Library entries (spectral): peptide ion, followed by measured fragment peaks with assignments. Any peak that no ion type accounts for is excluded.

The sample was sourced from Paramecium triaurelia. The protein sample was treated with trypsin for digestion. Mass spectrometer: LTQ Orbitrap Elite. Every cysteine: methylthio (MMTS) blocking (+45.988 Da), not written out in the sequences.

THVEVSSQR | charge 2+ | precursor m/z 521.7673
(110.070,44) [immonium H]
(175.118,42) [y1]
(211.119,100) [a2]
(239.113,841) [b2]
(320.170,25) [b3-18]
(338.182,273) [b3]
(390.210,26) [y3]
(460.215,10) [y4-17]
(462.240,11) [y8-18^2+]
(467.225,78) [b4]
(471.244,448) [y8^2+]
(477.242,123) [y4]
(512.763,83) [precursor-18^2+]
(566.295,30) [b5]
(576.311,171) [y5]
(687.341,25) [y6-18]
(705.353,589) [y6]
(804.422,1000) [y7]
ID confidence: 99%